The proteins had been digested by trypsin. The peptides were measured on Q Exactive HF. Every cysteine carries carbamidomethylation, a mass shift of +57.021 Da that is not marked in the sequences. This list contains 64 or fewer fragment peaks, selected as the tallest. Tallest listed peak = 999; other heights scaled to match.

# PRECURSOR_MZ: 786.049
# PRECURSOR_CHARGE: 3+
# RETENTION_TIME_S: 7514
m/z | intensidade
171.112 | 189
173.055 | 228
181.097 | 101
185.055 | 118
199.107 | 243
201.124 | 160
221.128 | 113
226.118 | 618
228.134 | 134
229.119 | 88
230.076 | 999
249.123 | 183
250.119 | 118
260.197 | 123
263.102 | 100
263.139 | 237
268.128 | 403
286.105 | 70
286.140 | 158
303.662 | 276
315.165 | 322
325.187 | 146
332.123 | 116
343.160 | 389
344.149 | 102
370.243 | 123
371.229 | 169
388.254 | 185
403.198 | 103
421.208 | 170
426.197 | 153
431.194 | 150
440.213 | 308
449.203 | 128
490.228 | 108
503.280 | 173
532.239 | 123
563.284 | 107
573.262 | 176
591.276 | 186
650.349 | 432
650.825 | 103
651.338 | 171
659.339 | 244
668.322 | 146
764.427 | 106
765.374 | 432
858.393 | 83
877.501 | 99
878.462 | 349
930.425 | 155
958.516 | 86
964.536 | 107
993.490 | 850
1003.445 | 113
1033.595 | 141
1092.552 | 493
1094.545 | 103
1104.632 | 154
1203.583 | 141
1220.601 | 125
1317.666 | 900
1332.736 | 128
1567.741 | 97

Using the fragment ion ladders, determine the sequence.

Taking the precursor at m/z 786.049 with its charge of 3+, we get a neutral mass of 2355.125 Da.

y series, C-terminal residue first, counted from water plus a proton (19.018):
y2 260.197: +241.179 = a gap that may be K + L/I (this step gives no order)
y3 388.254: +128.057 = Q
y4 503.280: +115.026 = D
y5 650.349: +147.069 = F
y6 765.374: +115.025 = D
y7 878.462: +113.088 = L/I
y8 993.490: +115.028 = D
y9 1092.552: +99.062 = V
y10 1220.601: +128.049 = Q
y11 1317.666: +97.065 = P
From the last y ion to the whole peptide (MH+): 1038.47 = a gap, not read here

For the b series, read from the N-terminus and start from a proton (1.007):
b2 173.055: +172.048 = a gap that may be D + G (this step gives no order)
b3 230.076: +57.021 = G
b4 343.160: +113.084 = L/I
b5 490.228: +147.068 = F
b6 591.276: +101.048 = T

From b 591.276, y 1317.666 and the neutral mass: 448.20 = a gap, not read here

Sequence with mass gaps: <gap 172.048>GLFT<gap 448.20>PQVDLDFDQ<gap 241.179>. Any L could be I.

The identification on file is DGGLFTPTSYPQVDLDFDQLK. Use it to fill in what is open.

The gap of 172.048 is DG, calculated 172.048.
The gap of 448.20 is PTSY, calculated 448.196.
The gap of 241.179 is LK, calculated 241.179.
Its calculated mass is 2355.127 Da, and the precursor gives 2355.125.

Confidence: secure
Peaks accounted for: int GL = 171.112, b2 = 173.055, int TP-H2O = 181.097, int TP = 199.107, int DL-CO = 201.124, int FT-CO = 221.128, int PQ = 226.118, int QV = 228.134, int DL = 229.119, b3 = 230.076, int FT = 249.123, y2 = 260.197, int DF = 263.102, int PTS-H2O = 268.128, int PTS = 286.140, a4 = 315.165, int PQV = 325.187, b4 = 343.160, y3-H2O = 370.243, y3-NH3 = 371.229, y3 = 388.254, int PQVD = 440.213, int PTSY = 449.203, b5 = 490.228, y4 = 503.280, a6 = 563.284, b6-H2O = 573.262, b6 = 591.276, y5 = 650.349, y11-NH3^2 = 650.825, y11^2 = 659.339, int PQVDLD = 668.322, y6 = 765.374, b9-H2O = 858.393, y7 = 878.462, y8 = 993.490, y9 = 1092.552, y10-NH3 = 1203.583, y10 = 1220.601, y11 = 1317.666, y13 = 1567.741